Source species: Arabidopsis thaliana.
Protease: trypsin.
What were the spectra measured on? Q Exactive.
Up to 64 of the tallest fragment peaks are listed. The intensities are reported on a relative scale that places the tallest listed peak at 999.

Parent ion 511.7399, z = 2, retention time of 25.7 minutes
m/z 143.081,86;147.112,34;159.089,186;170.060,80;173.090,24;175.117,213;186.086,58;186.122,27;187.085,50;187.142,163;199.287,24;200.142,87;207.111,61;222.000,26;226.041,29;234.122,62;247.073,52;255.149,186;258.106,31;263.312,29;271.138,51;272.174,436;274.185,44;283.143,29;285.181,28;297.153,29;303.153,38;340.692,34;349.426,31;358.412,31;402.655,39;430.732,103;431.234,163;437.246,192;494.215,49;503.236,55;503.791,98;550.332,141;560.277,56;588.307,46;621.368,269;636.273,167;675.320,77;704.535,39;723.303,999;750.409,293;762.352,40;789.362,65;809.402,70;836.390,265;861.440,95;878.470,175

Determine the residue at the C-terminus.
Arginine, written R.

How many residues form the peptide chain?
Its length is 8 residues.

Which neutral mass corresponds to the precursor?
In daltons, 1021.465, from (m/z − 1.00728) × 2.

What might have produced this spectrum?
{"WISSQMDR": "probable"}

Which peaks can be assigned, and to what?
* 723.303 = y6+
* 272.174 = a2+
* 836.390 = y7+
* 175.117 = y1+
* 159.089 = a1+
* 636.273 = y5+
* 503.236 = p-NH3++
* 247.073 = int MD
Probable second peptide in the scan: AAQEALYVR (2+, m/z 510.78): b2+ 143.081, b3+ 271.138, y2+ 274.185, y4+ 550.332, y5+ 621.368, y6+ 750.409, y7+ 878.470